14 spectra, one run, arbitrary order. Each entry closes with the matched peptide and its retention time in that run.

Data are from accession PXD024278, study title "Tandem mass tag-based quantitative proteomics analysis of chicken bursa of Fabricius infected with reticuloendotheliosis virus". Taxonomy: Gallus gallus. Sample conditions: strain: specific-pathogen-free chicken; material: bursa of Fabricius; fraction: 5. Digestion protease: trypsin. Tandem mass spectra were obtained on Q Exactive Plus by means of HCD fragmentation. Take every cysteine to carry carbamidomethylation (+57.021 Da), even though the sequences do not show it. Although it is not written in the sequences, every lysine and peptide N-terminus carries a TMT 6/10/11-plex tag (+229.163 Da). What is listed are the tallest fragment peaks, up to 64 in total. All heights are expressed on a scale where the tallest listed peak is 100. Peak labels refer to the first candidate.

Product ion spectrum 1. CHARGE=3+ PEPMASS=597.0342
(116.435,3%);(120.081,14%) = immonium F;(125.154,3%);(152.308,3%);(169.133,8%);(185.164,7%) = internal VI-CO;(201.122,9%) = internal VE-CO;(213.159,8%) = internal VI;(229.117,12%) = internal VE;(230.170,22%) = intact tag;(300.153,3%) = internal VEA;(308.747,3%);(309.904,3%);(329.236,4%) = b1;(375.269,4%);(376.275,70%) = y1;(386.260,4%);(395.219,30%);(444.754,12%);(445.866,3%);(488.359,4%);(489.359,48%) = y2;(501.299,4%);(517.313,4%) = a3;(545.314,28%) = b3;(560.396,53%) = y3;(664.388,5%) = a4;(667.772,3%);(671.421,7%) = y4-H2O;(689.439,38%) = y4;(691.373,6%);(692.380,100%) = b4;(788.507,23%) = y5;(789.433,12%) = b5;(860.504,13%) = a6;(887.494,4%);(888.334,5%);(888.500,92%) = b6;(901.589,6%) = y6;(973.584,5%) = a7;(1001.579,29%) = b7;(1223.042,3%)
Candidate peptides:
#1 VSEFPVIVEALK [near certain, 99%]
tR = 35.0 min

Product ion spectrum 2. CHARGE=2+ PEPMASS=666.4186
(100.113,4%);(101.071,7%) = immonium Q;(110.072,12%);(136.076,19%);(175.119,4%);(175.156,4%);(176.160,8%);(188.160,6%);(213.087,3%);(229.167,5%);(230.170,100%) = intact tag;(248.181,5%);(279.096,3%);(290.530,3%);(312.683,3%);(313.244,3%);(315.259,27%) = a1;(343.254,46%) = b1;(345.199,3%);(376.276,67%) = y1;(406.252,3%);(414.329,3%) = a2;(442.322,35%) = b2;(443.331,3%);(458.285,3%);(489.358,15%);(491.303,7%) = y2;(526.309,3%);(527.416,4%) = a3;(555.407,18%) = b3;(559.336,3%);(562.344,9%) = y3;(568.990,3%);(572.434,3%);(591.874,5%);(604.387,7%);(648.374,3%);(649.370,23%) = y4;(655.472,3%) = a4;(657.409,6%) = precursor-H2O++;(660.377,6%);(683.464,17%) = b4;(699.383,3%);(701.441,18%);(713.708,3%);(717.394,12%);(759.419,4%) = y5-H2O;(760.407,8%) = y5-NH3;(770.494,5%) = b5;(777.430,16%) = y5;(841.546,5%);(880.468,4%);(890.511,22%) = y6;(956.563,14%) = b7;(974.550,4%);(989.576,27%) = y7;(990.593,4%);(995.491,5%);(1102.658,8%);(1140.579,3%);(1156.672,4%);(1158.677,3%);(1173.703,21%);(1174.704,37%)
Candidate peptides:
#1 IVLQSADK [near certain, 99%]
Probably mixed in: DLTTGYDSSQPDLK, charge 3, m/z 666.69; its peaks: 458.29 = b2; 489.36 = y2; 604.39 = y3; 660.38 = b4; 701.44 = y4; 717.39 = b5; 995.49 = b7
tR = 21.0 min

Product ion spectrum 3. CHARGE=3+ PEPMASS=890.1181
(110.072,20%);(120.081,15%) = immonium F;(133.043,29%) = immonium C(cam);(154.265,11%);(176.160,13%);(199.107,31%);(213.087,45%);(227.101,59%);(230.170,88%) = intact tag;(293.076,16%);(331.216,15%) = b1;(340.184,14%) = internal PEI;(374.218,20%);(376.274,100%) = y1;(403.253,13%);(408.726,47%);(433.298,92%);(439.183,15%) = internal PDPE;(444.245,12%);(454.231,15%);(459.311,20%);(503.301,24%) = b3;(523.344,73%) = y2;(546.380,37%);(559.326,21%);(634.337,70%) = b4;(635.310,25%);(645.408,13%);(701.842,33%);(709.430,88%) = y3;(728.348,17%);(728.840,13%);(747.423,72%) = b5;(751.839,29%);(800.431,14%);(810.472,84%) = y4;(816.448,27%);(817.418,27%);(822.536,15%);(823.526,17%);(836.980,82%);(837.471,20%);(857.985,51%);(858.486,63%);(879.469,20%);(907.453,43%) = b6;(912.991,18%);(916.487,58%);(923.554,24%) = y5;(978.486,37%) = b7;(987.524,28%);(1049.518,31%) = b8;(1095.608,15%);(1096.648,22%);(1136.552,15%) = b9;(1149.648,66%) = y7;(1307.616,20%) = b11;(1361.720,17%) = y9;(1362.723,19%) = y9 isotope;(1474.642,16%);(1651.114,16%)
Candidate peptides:
#1 TATMLCAASGNPDPEITWFK [near certain, 99%]
tR = 31.9 min

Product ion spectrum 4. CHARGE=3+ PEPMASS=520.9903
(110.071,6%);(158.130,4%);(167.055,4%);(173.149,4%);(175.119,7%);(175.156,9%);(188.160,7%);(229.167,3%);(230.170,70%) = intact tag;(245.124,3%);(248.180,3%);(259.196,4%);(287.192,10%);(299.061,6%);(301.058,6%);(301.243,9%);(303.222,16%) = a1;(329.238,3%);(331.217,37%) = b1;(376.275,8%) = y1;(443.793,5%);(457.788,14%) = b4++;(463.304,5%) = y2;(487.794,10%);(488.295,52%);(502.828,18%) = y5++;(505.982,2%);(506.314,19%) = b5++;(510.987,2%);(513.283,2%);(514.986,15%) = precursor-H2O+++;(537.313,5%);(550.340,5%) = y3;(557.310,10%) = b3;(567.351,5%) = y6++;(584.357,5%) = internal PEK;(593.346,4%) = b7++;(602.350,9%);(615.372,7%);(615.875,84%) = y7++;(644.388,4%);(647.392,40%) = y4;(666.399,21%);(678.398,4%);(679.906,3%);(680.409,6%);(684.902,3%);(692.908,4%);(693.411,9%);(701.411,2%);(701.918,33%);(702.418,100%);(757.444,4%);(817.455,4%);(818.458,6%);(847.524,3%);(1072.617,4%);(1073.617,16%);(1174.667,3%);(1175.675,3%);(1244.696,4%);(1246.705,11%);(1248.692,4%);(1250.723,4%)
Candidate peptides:
#1 TPEKPSSK [near certain, 99%]
tR = 11.3 min

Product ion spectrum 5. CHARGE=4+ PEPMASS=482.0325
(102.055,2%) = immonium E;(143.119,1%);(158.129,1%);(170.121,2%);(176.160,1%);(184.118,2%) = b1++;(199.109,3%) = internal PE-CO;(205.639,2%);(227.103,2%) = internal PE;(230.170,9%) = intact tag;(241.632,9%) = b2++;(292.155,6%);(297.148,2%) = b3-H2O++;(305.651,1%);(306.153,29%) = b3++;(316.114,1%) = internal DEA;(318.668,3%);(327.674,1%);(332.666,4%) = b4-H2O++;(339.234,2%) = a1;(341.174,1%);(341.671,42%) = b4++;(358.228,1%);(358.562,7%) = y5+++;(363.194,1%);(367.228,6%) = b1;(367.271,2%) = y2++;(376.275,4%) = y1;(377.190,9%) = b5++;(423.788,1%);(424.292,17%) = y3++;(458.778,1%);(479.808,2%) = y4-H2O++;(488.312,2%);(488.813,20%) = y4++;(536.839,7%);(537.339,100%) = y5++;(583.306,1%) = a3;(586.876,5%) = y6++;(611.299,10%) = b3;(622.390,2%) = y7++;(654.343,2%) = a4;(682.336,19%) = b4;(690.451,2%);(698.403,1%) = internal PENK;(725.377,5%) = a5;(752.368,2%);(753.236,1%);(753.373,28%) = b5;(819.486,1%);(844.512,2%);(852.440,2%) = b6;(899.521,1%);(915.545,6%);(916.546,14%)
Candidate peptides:
#1 HDEAAVPENKK [near certain, 99%]
tR = 10.6 min

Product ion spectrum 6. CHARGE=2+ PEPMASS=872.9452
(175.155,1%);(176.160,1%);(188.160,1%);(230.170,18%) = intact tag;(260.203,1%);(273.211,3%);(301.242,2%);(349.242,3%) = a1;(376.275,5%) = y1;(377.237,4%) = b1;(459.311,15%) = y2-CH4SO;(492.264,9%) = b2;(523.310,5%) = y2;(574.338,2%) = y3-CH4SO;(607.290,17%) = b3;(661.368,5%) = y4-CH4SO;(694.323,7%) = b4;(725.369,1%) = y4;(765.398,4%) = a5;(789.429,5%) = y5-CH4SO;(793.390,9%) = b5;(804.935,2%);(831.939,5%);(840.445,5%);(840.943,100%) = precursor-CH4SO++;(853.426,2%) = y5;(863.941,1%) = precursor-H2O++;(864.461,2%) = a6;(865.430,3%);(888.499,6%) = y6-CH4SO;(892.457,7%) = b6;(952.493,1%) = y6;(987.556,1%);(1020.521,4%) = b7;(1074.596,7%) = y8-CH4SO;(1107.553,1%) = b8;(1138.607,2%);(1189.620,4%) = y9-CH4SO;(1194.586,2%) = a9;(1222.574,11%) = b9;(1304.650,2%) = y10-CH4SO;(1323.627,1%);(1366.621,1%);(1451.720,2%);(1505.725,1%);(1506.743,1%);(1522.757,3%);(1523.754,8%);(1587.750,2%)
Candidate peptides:
#1 FDDSVVQSDM(ox)K [near certain, 99%]
tR = 19.5 min

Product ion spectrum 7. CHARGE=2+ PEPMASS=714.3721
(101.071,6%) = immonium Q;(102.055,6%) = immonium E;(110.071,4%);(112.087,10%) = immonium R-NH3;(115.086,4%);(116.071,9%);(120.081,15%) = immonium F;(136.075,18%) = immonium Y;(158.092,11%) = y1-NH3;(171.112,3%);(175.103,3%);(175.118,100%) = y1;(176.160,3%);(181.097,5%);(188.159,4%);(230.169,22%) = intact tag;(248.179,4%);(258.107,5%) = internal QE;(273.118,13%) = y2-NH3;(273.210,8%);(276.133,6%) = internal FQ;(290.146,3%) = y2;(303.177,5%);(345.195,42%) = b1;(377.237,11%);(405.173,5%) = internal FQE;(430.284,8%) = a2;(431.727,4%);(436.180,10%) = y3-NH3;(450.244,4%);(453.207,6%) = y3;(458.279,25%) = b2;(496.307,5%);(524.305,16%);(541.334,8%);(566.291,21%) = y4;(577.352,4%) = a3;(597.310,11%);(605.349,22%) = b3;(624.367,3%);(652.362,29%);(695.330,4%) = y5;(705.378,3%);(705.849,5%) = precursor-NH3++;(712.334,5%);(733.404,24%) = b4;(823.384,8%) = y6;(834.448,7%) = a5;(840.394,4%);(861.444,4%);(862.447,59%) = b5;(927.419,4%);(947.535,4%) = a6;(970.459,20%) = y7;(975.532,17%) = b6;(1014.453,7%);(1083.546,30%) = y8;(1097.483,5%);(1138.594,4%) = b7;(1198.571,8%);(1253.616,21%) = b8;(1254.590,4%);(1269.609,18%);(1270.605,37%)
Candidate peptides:
#1 DIFQEIYDR [near certain, 99%]
Probably mixed in: FFQPTEM(ox)SSQDFFQR, charge 3, m/z 714.01; its peaks: 303.18 = y2; 450.24 = y3; 524.31 = b2; 597.31 = y4; 652.36 = b3; 712.33 = y5; 840.39 = y6; 1014.45 = y8
tR = 28.1 min

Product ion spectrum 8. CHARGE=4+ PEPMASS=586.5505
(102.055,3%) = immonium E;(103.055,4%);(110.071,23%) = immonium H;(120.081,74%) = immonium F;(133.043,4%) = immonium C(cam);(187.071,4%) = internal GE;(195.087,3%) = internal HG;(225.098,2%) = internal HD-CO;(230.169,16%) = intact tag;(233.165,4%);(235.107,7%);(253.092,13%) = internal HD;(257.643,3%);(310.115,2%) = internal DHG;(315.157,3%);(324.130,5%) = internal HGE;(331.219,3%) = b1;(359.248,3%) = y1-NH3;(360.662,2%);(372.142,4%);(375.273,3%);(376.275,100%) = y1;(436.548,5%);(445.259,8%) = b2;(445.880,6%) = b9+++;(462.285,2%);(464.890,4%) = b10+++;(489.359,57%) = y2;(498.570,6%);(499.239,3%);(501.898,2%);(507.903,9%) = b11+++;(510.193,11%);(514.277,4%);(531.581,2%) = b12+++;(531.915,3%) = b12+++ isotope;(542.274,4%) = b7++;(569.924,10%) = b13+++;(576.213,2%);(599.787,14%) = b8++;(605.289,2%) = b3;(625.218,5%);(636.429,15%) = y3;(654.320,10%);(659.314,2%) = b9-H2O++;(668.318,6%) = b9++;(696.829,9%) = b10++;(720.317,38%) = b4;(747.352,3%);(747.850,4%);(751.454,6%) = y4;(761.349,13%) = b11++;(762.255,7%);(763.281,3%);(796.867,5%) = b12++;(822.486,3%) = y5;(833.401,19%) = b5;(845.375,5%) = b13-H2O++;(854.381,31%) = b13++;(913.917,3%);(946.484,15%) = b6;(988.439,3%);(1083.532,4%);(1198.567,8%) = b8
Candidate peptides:
#1 TNCDLLHDHGEADFLK [near certain, 99%]
tR = 21.9 min

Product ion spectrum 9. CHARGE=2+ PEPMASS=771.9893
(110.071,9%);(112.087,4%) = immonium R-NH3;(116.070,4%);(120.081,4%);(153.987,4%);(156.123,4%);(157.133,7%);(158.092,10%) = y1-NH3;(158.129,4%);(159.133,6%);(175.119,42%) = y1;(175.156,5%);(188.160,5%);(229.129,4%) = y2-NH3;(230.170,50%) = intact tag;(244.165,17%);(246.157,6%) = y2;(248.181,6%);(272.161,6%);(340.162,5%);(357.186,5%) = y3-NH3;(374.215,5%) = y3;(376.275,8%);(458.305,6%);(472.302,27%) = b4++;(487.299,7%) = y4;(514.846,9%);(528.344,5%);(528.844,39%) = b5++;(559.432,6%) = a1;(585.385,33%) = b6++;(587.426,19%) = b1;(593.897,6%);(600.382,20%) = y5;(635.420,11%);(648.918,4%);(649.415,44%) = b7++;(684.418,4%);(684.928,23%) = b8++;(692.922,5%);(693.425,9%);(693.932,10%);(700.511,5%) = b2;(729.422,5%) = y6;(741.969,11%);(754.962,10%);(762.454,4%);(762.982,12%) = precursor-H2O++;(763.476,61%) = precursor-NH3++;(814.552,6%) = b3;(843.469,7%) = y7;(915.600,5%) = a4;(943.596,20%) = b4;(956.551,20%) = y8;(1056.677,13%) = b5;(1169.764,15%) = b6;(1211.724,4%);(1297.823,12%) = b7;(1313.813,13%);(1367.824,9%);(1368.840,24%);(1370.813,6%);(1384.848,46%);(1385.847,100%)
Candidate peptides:
#1 KLNEILQAR [near certain, 99%]
tR = 20.9 min

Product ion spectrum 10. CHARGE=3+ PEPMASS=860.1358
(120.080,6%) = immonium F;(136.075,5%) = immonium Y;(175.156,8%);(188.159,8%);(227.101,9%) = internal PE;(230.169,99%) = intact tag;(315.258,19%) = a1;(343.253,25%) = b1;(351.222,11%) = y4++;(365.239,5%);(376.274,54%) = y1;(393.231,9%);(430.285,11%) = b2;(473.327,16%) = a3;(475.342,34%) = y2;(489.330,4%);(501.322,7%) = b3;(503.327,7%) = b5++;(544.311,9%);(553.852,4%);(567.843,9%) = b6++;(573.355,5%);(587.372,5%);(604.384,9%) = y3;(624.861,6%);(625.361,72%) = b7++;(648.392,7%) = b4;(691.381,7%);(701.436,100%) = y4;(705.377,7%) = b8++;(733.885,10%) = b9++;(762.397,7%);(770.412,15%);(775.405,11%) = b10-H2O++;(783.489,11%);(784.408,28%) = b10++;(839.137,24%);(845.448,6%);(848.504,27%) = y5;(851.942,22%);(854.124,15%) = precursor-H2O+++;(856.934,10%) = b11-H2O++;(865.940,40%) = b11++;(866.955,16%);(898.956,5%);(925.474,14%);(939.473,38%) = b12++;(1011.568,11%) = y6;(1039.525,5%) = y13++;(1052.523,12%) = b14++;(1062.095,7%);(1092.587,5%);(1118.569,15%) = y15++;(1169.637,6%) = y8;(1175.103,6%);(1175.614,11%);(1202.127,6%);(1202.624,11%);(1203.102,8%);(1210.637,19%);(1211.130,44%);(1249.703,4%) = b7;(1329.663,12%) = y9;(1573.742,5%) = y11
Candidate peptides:
#1 ISAFKEDCGTYFPEVK [near certain, 99%]
tR = 27.6 min

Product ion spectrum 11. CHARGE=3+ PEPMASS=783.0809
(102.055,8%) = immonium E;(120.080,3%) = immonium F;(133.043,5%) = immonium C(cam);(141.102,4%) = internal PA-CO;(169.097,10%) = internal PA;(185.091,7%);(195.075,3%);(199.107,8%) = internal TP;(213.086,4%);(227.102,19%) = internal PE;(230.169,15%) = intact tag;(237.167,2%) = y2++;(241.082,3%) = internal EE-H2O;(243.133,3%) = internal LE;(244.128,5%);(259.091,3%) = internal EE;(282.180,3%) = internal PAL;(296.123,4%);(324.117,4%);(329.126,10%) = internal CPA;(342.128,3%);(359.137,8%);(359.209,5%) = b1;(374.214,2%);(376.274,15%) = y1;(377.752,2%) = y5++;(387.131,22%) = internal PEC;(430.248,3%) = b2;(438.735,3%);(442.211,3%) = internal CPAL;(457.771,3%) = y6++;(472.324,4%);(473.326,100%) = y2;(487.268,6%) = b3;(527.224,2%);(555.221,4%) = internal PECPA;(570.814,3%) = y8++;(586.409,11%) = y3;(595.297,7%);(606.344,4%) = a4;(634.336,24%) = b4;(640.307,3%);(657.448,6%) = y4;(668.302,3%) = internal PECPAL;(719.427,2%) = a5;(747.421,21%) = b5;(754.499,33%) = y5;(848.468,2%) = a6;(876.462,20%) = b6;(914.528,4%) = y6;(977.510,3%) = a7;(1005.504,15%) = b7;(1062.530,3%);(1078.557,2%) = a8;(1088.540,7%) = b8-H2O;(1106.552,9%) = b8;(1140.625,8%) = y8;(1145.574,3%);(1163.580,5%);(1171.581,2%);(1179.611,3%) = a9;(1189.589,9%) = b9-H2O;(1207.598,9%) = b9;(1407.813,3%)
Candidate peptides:
#1 EAGFLEETTPECPALPK [near certain, 99%]
tR = 27.6 min

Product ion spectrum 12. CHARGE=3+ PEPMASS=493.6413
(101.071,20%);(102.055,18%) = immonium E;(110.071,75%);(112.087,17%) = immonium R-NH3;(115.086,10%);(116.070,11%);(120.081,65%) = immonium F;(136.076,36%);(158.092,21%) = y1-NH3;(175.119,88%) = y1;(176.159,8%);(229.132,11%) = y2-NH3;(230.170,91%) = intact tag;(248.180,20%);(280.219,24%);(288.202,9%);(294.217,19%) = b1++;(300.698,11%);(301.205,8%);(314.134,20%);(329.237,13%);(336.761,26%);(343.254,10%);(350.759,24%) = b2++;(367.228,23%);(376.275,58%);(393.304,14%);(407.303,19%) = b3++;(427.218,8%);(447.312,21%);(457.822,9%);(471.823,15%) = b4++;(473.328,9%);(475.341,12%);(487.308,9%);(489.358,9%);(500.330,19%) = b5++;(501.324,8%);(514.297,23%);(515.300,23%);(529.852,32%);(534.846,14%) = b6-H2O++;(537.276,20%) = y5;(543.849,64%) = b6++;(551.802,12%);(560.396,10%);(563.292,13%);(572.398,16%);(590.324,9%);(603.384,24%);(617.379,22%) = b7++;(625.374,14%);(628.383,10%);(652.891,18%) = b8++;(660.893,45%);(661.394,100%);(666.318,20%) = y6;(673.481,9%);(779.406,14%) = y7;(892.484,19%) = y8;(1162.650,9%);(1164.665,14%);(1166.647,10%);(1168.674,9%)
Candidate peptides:
#1 KLLEGSFAR [near certain, 99%]
tR = 19.7 min

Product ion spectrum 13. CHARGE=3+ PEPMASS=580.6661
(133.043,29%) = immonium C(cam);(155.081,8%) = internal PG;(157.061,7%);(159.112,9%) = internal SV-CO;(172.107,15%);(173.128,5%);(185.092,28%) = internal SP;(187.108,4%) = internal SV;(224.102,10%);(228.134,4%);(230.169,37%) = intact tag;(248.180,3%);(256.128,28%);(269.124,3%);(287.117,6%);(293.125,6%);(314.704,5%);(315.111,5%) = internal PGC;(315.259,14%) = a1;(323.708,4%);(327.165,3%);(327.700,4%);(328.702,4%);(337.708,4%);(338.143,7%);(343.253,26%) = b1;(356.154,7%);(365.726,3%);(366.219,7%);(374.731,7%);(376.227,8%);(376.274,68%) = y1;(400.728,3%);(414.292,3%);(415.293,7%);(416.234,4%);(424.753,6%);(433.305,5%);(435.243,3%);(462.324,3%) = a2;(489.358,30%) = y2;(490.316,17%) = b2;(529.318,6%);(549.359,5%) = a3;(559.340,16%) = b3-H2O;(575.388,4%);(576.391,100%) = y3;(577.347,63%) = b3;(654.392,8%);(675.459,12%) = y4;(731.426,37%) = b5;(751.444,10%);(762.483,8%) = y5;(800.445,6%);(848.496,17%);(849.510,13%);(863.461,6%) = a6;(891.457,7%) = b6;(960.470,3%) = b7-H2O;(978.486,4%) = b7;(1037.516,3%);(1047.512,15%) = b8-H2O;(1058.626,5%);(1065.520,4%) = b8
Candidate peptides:
#1 IFSPGCSSVSIK [near certain, 99%]
tR = 26.6 min

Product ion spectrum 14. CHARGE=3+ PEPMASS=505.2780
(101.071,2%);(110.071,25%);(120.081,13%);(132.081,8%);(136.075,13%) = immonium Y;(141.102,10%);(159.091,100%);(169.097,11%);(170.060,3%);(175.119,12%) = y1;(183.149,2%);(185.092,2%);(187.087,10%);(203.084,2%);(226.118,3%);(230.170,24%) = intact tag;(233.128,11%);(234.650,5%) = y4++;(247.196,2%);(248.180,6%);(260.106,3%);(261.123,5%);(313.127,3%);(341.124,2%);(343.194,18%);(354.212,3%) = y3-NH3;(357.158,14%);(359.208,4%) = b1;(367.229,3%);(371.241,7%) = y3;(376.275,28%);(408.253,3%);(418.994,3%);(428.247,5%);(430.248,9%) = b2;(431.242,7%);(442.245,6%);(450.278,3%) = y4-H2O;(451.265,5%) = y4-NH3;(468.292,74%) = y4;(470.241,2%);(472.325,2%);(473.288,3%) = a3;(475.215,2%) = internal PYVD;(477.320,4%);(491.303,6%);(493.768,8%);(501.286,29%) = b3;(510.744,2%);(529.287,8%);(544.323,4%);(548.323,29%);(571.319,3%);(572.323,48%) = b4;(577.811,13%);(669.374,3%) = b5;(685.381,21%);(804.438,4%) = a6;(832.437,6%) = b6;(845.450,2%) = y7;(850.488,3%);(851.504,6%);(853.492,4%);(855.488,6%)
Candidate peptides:
#1 EAAAPYVDPPVR [near certain, 99%]
tR = 19.2 min